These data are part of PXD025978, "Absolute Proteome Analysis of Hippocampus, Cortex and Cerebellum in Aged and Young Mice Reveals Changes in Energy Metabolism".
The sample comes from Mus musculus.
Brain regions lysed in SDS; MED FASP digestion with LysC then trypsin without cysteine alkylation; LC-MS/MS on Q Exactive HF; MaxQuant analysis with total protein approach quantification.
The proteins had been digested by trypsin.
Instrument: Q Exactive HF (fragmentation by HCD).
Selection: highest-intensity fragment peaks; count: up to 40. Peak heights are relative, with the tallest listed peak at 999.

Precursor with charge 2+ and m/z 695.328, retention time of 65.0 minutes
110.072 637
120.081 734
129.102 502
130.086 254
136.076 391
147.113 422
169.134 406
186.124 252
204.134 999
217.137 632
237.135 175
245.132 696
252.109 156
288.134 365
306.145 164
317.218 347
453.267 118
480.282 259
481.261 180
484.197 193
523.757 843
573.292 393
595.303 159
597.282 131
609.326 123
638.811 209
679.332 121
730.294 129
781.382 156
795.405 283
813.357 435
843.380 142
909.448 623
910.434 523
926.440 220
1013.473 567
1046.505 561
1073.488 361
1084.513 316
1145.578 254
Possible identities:
  GTFASLSELHCD[Dehydrated]K (prob. 0.85)
Elemental formula: C60H92N16O20S | Cleavages seen: 7 of 12 | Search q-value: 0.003
Fragment matches: 147.113 y1, 484.197 y4, 597.282 y5, 813.357 y7, 926.440 y8, 1013.473 y9, 1084.513 y10, 306.145 b3, 129.102 y1-H2O, 130.086 y1-NH3, 288.134 b3-H2O, 110.072 immonium H, 120.081 immonium F